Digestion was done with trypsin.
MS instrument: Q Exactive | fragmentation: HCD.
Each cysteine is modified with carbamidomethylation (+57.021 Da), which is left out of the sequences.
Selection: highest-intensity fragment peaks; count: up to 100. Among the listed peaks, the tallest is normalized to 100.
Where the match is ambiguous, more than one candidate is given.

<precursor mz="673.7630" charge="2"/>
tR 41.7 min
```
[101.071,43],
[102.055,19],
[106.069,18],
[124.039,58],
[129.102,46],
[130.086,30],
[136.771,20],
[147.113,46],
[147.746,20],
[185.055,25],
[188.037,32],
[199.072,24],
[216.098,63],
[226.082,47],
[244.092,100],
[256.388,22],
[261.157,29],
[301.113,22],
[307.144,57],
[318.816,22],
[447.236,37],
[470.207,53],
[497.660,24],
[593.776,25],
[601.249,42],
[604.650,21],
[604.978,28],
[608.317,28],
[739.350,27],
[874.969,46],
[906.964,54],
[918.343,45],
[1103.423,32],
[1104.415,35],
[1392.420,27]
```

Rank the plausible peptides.
1. NEGQDAMMYCK: near certain

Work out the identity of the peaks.
244.09 → b2
216.10 → a2
307.14 → y2
470.21 → y3
226.08 → b2-18
129.10 → y1-18
147.11 → y1
918.34 → y7
101.07 → imm(Q)
601.25 → y4
1103.42 → y9
130.09 → y1-17
301.11 → b3
102.06 → imm(E)

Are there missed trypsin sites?
No, none.

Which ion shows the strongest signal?
The m/z 244.092 peak is b2, meaning the first 2 residues (NE), charge 1+.

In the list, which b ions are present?
b2 and b3.

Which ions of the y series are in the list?
y1, y2, y3, y4, y7 and y9.